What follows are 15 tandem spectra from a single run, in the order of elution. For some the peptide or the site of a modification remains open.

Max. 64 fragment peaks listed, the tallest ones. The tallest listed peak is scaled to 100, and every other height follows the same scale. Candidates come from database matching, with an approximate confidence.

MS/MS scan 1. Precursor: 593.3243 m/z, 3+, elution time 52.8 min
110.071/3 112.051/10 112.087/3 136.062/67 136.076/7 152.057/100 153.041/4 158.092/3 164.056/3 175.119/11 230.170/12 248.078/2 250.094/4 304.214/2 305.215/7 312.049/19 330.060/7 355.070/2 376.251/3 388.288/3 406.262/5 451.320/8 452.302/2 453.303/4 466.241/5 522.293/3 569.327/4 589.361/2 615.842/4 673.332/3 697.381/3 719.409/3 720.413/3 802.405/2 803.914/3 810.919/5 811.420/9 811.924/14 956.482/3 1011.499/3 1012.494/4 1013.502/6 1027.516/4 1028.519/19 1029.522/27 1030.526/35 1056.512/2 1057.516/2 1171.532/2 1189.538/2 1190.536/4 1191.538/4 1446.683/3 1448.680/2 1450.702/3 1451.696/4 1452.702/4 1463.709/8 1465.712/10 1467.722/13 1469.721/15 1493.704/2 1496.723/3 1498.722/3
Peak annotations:
451.320	y_1
304.214	y_2^2+
406.262	b_1
569.327	b_2
697.381	b_3
1056.512	b_6
1171.532	b_7
1028.519	a_6
112.087	Imm-R-NH3
136.076	Imm-Y
305.215	cleaved tag
1057.516	b_6 iso1
Sequence: [TMTpro]-TYQTEEDRK[TMTpro]
Confidence: leaning
Measured neutral mass: 1776.951 Da

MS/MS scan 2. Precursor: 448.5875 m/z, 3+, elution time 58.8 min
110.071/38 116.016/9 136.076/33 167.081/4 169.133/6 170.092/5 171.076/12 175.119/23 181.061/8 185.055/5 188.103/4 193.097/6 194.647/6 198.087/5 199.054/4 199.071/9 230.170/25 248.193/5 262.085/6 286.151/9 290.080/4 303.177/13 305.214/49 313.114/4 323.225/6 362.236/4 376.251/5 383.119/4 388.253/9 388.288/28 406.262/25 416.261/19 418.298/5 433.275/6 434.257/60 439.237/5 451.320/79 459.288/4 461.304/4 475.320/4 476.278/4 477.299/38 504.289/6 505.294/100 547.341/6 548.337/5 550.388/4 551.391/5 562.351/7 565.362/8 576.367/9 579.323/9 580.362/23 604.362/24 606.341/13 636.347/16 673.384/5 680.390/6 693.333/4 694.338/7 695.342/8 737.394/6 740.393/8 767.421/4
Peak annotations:
175.119	y_1
303.177	y_2
416.261	y_3
579.323	y_4
636.347	y_5
737.394	y_6
406.262	b_1
477.299	b_2
606.341	b_3
286.151	y_2-NH3
459.288	b_2-H2O
136.076	Imm-Y
305.214	cleaved tag
Sequence: [TMTpro]-TAETGYIQR at M+1
Confidence: fairly confident
Mods: a TMTpro tag on the N-terminus | Measured neutral mass: 1342.741 Da (M+1 peak)

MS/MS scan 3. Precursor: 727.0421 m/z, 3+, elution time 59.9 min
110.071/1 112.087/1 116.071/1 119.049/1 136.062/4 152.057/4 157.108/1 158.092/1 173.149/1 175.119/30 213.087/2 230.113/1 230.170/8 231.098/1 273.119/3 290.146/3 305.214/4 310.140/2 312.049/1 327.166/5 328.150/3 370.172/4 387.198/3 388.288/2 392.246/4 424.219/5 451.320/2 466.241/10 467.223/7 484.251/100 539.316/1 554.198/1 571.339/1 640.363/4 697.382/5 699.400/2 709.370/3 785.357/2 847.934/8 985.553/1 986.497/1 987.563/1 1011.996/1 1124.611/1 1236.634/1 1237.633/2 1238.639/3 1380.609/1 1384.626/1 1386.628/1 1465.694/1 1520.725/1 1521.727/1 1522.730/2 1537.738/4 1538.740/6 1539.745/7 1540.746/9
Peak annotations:
175.119	y_1
290.146	y_2
387.198	y_3
484.251	y_4
785.357	y_6
392.246	b_1
709.370	b_4
571.339	b_5^2+
697.382	b_7^2+
847.934	b_9^2+
157.108	y_1-H2O
158.092	y_1-NH3
273.119	y_2-NH3
370.172	y_3-NH3
466.241	y_4-H2O
467.223	y_4-NH3
213.087	int(DP)
231.098	int(TE)
310.140	int(DPP)
554.198	int(HDWD)
110.071	Imm-H
112.087	Imm-R-NH3
305.214	cleaved tag
Sequence: [TMTpro]-SSTEK[TMTpro]HDWDPPDR at M+1
Confidence: confident
Mods: a TMTpro tag on the N-terminus and a TMTpro tag on K5 | Measured neutral mass: 2178.104 Da (M+1 peak)

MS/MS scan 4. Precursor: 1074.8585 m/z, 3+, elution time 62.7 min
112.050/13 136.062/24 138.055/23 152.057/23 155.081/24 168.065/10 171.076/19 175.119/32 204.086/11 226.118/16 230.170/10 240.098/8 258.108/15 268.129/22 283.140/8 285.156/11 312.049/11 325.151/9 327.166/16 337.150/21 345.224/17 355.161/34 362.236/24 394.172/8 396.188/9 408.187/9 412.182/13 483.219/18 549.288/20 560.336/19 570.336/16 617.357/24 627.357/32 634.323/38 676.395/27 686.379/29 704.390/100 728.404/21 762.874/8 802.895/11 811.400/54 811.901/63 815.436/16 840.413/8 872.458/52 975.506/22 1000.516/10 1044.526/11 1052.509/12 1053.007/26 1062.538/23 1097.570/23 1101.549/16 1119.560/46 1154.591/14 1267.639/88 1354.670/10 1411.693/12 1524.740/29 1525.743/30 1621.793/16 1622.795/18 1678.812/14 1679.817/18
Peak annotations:
175.119	y_1
345.224	y_3
570.336	y_5
627.357	y_6
728.404	y_7
815.436	y_8
872.458	y_9
1000.516	y_10
1097.570	y_11
549.288	y_11^2+
1154.591	y_12
1267.639	y_13
634.323	y_13^2+
1354.670	y_14
1411.693	y_15
1524.740	y_16
762.874	y_16^2+
1621.793	y_17
811.400	y_17^2+
1678.812	y_18
1052.509	y_23^2+
362.236	b_1
560.336	b_3
617.357	b_4
704.390	b_5
975.506	b_8
1062.538	b_9
1119.560	b_10
686.379	b_5-H2O
1044.526	b_9-H2O
1101.549	b_10-H2O
676.395	a_5
155.081	int(GP)
171.076	int(P[Oxidation]G)
226.118	int(PQ)
240.098	int(GSP[Oxidation]-H2O)
258.108	int(GSP[Oxidation])
268.129	int(GPP[Oxidation])
283.140	int(GPQ)
325.151	int(GPP[Oxidation]G)
355.161	int(SGPP[Oxidation])
396.188	int(P[Oxidation]GPQ)
483.219	int(PP[Oxidation]GSAG)
811.901	y_17^2+ iso1
1053.007	y_23^2+ iso1
1525.743	y_16 iso1
1622.795	y_17 iso1
1679.817	y_18 iso1
Sequence: [TMTpro]-GPTGSP[Oxidation]GTSGPP[Oxidation]GSAGPP[Oxidation]GSP[Oxidation]GPQGSTGPQGIR
Confidence: leaning
Measured neutral mass: 3221.554 Da

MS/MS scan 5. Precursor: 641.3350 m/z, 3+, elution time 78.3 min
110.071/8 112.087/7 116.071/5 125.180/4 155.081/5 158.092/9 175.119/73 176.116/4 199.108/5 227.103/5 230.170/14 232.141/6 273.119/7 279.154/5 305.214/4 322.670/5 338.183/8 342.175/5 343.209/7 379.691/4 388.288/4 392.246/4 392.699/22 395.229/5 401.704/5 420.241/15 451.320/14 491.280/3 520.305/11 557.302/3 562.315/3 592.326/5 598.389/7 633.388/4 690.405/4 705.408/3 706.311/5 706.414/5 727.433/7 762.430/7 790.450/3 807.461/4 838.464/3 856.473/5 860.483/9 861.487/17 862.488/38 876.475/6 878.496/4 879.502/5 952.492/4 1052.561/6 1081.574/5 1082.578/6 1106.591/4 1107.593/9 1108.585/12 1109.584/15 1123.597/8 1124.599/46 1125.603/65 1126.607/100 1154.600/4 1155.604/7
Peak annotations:
175.119	y_1
232.141	y_2
706.311	y_7
392.246	b_1
520.305	b_2
633.388	b_3
762.430	b_4
876.475	b_5
158.092	y_1-NH3
112.087	Imm-R-NH3
305.214	cleaved tag
Sequence: [TMTpro]-SQIENINLTN[Deamidated]GSNGR
Confidence: leaning
Alternative assignments: [TMTpro]-SQIENINLTNGSN[Deamidated]GR (doubtful)
Measured neutral mass: 1920.983 Da

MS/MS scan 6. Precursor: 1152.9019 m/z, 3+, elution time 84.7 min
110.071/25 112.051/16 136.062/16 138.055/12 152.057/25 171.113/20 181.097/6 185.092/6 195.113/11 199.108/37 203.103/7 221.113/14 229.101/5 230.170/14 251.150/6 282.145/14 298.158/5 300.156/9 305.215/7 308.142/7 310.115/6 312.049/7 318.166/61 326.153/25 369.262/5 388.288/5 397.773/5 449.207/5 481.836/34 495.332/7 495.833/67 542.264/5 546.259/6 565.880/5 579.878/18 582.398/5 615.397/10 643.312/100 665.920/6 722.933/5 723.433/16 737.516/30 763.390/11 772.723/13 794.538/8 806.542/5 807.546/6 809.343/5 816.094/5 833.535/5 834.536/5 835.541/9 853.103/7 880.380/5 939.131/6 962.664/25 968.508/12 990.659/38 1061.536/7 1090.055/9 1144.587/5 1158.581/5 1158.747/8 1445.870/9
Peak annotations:
221.113	y_2
318.166	y_3
449.207	y_4
546.259	y_5
643.312	y_6
737.516	b_1
369.262	b_1^2+
794.538	b_2
397.773	b_2^2+
990.659	b_4
495.833	b_4^2+
1158.747	b_6
579.878	b_6^2+
615.397	b_7^2+
665.920	b_8^2+
1445.870	b_9
723.433	b_9^2+
968.508	b_14^2+
203.103	y_2-H2O
300.156	y_3-H2O
962.664	a_4
171.113	int(PT-CO)
181.097	int(PT-H2O)
195.113	int(PP)
199.108	int(PT)
229.101	int(PM)
251.150	int(HL)
326.153	int(PPM)
110.071	Imm-H
305.215	cleaved tag
Sequence: [TMTpro]-K[TMTpro]GPVPAATN[Deamidated]GC[Carbamidomethyl]TGDANGHLQEEPPMPTT
Confidence: fairly confident
Mods: a TMTpro tag on the N-terminus, a TMTpro tag on K1, deamidation on N9 and carbamidomethylation on C11 | Mass error: -3.1 ppm | Measured neutral mass: 3455.684 Da

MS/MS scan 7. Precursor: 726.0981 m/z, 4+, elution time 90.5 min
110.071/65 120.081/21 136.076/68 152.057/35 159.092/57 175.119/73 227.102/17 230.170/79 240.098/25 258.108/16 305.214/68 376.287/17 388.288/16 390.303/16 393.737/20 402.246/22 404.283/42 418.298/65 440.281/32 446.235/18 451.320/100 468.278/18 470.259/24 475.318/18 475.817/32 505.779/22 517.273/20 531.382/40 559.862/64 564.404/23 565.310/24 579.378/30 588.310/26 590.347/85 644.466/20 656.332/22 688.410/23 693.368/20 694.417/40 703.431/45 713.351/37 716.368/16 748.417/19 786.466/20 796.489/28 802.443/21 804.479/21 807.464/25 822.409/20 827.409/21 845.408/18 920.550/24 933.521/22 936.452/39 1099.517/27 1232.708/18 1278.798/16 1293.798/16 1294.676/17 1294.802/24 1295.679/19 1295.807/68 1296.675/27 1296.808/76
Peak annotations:
175.119	y_1
446.235	y_4
517.273	y_5
588.310	y_6
716.368	y_7
845.408	y_8
404.283	b_1
688.410	b_3
470.259	b_5^2+
505.779	b_6^2+
656.332	b_8^2+
713.351	b_9^2+
827.409	b_11^2+
807.464	b_4-H2O
376.287	a_1
110.071	Imm-H
120.081	Imm-F
159.092	Imm-W
305.214	cleaved tag
Sequence: [TMTpro]-VFHHNAWDNVEWSEEQAAAAER at M+1
Confidence: confident
Mods: a TMTpro tag on the N-terminus | Measured neutral mass: 2900.363 Da (M+1 peak)

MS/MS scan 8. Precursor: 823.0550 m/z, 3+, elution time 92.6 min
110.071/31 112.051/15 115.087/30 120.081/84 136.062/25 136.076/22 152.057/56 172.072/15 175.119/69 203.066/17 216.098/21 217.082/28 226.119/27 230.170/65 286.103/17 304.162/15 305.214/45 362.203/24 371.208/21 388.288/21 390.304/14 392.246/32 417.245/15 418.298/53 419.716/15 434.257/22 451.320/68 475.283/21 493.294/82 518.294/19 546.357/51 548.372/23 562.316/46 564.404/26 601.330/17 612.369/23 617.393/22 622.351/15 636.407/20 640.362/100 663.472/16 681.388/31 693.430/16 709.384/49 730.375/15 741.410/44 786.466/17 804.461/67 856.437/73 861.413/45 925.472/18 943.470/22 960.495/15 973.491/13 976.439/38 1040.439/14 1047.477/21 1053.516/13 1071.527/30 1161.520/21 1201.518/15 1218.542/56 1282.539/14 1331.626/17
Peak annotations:
175.119	y_1
304.162	y_2
417.245	y_3
518.294	y_4
1040.439	y_8
1282.539	y_11
392.246	b_1
493.294	b_2
640.362	b_3
741.410	b_4
856.437	b_5
943.470	b_6
1071.527	b_7
861.413	y_7-CH4SO
976.439	y_8-CH4SO
1047.477	y_9-CH4SO
1161.520	y_10-CH4SO
1218.542	y_11-CH4SO
1331.626	y_12-CH4SO
475.283	b_2-H2O
622.351	b_3-H2O
1053.516	b_7-H2O
612.369	a_3
120.081	Imm-F
305.214	cleaved tag
Sequence: [TMTpro]-STFTDSQLGNADM[Oxidation]EMTLER at M+1
Confidence: tentative
Alternative assignments: [TMTpro]-STFTDSQLGNADMEM[Oxidation]TLER at M+1 (tentative)
Measured neutral mass: 2466.143 Da (M+1 peak)

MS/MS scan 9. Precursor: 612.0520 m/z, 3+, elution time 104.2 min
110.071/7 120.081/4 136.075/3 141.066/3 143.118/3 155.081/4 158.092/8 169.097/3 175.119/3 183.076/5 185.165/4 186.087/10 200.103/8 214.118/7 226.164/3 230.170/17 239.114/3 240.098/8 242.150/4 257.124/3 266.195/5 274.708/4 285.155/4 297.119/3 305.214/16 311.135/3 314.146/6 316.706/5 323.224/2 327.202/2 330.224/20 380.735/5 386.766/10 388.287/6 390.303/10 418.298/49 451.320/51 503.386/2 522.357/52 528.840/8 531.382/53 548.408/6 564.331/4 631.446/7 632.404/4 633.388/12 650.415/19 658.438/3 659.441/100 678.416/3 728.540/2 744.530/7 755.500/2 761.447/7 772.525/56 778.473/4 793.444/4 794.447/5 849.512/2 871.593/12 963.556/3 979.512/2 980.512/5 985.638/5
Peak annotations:
451.320	y_1
226.164	y_1^2+
522.357	y_2
418.298	b_1
531.382	b_2
659.441	b_3
985.638	b_6
528.840	b_7^2+
390.303	a_1
503.386	a_2
631.446	a_3
169.097	int(AP)
242.150	int(LQ)
305.214	cleaved tag
Sequence: [TMTpro]-ILQVRAASAPAK[TMTpro] at M+1
Confidence: fairly confident
Mods: a TMTpro tag on the N-terminus and a TMTpro tag on K12 | Measured neutral mass: 1833.134 Da (M+1 peak)

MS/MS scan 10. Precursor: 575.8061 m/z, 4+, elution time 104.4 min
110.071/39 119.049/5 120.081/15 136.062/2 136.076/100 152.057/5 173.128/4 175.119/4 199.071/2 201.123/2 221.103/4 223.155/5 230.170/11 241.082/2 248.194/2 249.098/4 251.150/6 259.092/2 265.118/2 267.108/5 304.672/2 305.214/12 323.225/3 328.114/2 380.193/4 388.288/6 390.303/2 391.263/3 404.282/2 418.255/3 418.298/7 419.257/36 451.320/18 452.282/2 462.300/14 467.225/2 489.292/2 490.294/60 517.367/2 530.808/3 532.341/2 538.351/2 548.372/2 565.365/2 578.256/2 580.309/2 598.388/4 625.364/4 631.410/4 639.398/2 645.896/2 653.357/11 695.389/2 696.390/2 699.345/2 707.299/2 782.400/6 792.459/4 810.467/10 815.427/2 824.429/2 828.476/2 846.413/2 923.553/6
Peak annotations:
451.320	y_1
598.388	y_2
810.467	y_4
923.553	y_5
530.808	y_6^2+
695.389	y_9^2+
824.429	y_11^2+
419.257	b_1
490.294	b_2
653.357	b_3
782.400	b_4
792.459	y_4-H2O
815.427	y_11-H2O^2+
391.263	a_1
462.300	a_2
625.364	a_3
173.128	int(SL-CO)
201.123	int(SL)
223.155	int(HL-CO)
241.082	int(EE-H2O)
249.098	int(EH-H2O)
251.150	int(HL)
259.092	int(EE)
267.108	int(EH)
380.193	int(LEH)
467.225	int(SLEH)
110.071	Imm-H
120.081	Imm-F
136.076	Imm-Y
305.214	cleaved tag
Sequence: [TMTpro]-NAYEESLEHLET[Dehydrated]FK[TMTpro]
Confidence: leaning
Alternative assignments: [TMTpro]-NAYEESLEHLE[Dehydrated]TFK[TMTpro] (doubtful)
Measured neutral mass: 2299.195 Da

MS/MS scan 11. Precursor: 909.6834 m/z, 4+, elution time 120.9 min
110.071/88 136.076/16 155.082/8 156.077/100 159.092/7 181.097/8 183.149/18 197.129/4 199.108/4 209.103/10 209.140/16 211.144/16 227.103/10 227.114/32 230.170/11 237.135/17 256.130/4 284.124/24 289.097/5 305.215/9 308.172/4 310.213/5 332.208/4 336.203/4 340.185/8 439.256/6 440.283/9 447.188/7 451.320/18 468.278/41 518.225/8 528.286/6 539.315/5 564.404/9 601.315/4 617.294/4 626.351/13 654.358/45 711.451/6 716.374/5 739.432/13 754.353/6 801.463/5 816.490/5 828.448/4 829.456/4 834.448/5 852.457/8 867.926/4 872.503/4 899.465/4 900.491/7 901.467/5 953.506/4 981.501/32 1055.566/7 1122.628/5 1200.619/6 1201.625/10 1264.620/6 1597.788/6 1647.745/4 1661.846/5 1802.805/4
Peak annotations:
156.077	y_1
227.114	y_2
1055.566	y_9
528.286	y_9^2+
1802.805	y_15
468.278	b_1
654.358	b_2
852.457	b_4
981.501	b_5
1264.620	b_8
1597.788	b_11
867.926	b_12^2+
209.103	y_2-H2O
834.448	b_4-H2O
440.283	a_1
953.506	a_5
155.082	int(PG)
181.097	int(PT-H2O)
199.108	int(PT)
209.140	int(VH-CO)
227.103	int(EP)
237.135	int(VH)
284.124	int(EPG)
308.172	int(AVH)
336.203	int(VHV)
447.188	int(PGEY)
518.225	int(PGEYA)
617.294	int(PGEYAV)
110.071	Imm-H
136.076	Imm-Y
159.092	Imm-W
305.215	cleaved tag
Sequence: [TMTpro]-YWPTEPGEYAVHVIC[Carbamidomethyl]DDEDIRDSPFIAH
Confidence: fairly confident
Mods: a TMTpro tag on the N-terminus and carbamidomethylation on C15 | Mass error: +1.3 ppm | Measured neutral mass: 3634.704 Da | Peptide ends: one end was not made by the enzyme

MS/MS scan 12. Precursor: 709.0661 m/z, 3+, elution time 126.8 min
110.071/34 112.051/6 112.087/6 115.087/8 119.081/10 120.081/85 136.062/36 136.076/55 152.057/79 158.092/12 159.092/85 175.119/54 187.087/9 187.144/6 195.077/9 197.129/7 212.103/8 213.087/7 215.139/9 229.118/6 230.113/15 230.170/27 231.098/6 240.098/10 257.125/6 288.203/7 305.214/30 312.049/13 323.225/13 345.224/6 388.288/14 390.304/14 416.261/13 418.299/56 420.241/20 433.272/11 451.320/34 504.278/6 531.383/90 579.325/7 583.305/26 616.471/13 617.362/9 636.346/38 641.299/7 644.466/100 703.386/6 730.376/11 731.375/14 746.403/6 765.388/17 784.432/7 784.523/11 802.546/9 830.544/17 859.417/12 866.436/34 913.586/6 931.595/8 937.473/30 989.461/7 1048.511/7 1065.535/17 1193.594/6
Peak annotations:
175.119	y_1
288.203	y_2
345.224	y_3
416.261	y_4
579.325	y_5
636.346	y_6
765.388	y_7
866.436	y_8
937.473	y_9
1065.535	y_10
1193.594	y_11
418.299	b_1
531.383	b_2
644.466	b_3
830.544	b_4
931.595	b_5
158.092	y_1-NH3
1048.511	y_10-NH3
913.586	b_5-H2O
390.304	a_1
616.471	a_3
802.546	a_4
212.103	int(TQ-H2O)
213.087	int(TE-H2O)
230.113	int(TQ)
231.098	int(TE)
257.125	int(QQ)
112.087	Imm-R-NH3
136.076	Imm-Y
159.092	Imm-W
305.214	cleaved tag
Sequence: [TMTpro]-LLLWTQQATEGYAGIR at M+1
Confidence: confident
Mods: a TMTpro tag on the N-terminus | Measured neutral mass: 2124.176 Da (M+1 peak)

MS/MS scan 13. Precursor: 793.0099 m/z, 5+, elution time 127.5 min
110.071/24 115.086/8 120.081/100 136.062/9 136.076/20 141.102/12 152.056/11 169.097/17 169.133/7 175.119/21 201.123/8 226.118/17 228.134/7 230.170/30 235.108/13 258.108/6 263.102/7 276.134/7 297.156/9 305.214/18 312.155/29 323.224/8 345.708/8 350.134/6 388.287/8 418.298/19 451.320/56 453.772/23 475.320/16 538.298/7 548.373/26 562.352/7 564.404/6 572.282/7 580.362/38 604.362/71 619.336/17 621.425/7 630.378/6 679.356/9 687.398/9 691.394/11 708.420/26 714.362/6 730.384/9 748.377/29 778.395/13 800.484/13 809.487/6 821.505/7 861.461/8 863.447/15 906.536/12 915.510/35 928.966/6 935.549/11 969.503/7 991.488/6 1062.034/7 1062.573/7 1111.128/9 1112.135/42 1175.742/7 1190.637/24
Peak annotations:
451.320	y_1
580.362	y_2
708.420	y_3
821.505	y_4
935.549	y_5
475.320	b_2
604.362	b_3
800.484	b_5
915.510	b_6
1062.573	b_7
1190.637	b_8
562.352	y_2-H2O
691.394	y_3-NH3
345.708	y_3-H2O^2+
226.118	int(QP)
228.134	int(IN)
235.108	int(FS)
258.108	int(QE)
263.102	int(DF)
276.134	int(FQ)
297.156	int(PQA)
312.155	int(PVD)
350.134	int(FSD)
572.282	int(PQAGFA)
120.081	Imm-F
305.214	cleaved tag
Sequence: [TMTpro]-GLEPVDFQPQAGFAAEGVESGTAFSDINLQEK[TMTpro] at M+1
Confidence: fairly confident
Mods: a TMTpro tag on the N-terminus and a TMTpro tag on K32 | Measured neutral mass: 3960.013 Da (M+1 peak)

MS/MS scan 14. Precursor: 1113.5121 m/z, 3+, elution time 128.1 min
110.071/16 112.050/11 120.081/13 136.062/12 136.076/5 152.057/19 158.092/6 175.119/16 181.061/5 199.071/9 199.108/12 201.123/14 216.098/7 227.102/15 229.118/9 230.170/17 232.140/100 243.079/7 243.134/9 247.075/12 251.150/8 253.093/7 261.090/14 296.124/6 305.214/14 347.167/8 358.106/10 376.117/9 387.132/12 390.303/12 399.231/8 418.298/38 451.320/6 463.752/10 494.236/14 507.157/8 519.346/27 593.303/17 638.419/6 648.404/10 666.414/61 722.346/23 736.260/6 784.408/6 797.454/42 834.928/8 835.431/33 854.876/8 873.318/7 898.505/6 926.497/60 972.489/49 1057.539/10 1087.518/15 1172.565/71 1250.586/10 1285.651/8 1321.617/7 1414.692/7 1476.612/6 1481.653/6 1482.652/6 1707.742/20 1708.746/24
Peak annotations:
175.119	y_1
232.140	y_2
347.167	y_3
494.236	y_4
593.303	y_5
722.346	y_6
835.431	y_7
972.489	y_8
1087.518	y_9
1250.586	y_10
1321.617	y_11
1481.653	y_12
1707.742	y_14
418.298	b_1
519.346	b_2
666.414	b_3
797.454	b_4
926.497	b_5
1057.539	b_6
1172.565	b_7
1285.651	b_8
1414.692	b_9
158.092	y_1-NH3
648.404	b_3-H2O
390.303	a_1
638.419	a_3
898.505	a_5
199.108	int(PE-CO)
201.123	int(DI-CO)
216.098	int(SQ)
227.102	int(PE)
229.118	int(DI)
243.079	int(ME-H2O)
243.134	int(IE)
247.075	int(MD)
251.150	int(HL)
253.093	int(DH)
261.090	int(ME)
358.106	int(EMD-H2O)
376.117	int(EMD)
387.132	int(PEC[Carbamidomethyl])
507.157	int(MEMD)
736.260	int(PEC[Carbamidomethyl]AYD)
110.071	Imm-H
120.081	Imm-F
136.076	Imm-Y
305.214	cleaved tag
1482.652	y_12 iso1
1708.746	y_14 iso1
Sequence: [TMTpro]-LTFMEMDIESQPEC[Carbamidomethyl]AYDHLEVFDGR at M+2
Confidence: confident
Mods: a TMTpro tag on the N-terminus and carbamidomethylation on C14 | Measured neutral mass: 3337.514 Da (M+2 peak)

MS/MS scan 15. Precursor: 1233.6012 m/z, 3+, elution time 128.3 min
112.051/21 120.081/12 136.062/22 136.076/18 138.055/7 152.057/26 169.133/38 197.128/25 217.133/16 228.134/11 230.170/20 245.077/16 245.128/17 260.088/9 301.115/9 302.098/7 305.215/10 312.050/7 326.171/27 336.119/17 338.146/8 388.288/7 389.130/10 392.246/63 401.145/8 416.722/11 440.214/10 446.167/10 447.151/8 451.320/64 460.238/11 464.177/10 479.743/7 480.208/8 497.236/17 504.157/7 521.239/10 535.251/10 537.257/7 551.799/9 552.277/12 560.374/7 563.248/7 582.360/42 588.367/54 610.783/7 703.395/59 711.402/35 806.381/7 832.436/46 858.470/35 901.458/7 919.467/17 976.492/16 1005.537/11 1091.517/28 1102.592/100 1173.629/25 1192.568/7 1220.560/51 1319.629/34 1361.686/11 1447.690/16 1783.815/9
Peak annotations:
451.320	y_1
582.360	y_2
711.402	y_3
858.470	y_4
1005.537	y_5
1102.592	y_6
551.799	y_6^2+
1173.629	y_7
1361.686	y_9
392.246	b_1
588.367	b_3
703.395	b_4
832.436	b_5
919.467	b_6
976.492	b_7
1091.517	b_8
1220.560	b_9
1319.629	b_10
1447.690	b_11
901.458	b_6-H2O
560.374	a_3
1192.568	a_9
169.133	int(PV-CO)
197.128	int(PV)
217.133	int(PF-CO)
228.134	int(VQ)
245.077	int(DE)
245.128	int(PF)
260.088	int(SGD)
301.115	int(ENG)
302.098	int(GDE)
336.119	int(YGD)
389.130	int(DESG)
464.177	int(QYGD)
521.239	int(PFFE)
120.081	Imm-F
136.076	Imm-Y
305.215	cleaved tag
Sequence: [TMTpro]-SPVDESGDEVQYGDVP[Oxidation]VENGMAPFFEMK[TMTpro] at M+1
Confidence: leaning
Alternative assignments: [TMTpro]-SPVDESGDEVQYGDVPVENGM[Oxidation]APFFEMK[TMTpro] at M+1 (doubtful)
Measured neutral mass: 3697.782 Da (M+1 peak)

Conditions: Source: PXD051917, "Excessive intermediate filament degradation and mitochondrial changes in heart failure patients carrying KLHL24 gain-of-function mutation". The sample was prepared from Homo sapiens. The peptides result from digestion with trypsin. How were the spectra acquired? On Orbitrap Exploris 480, using HCD.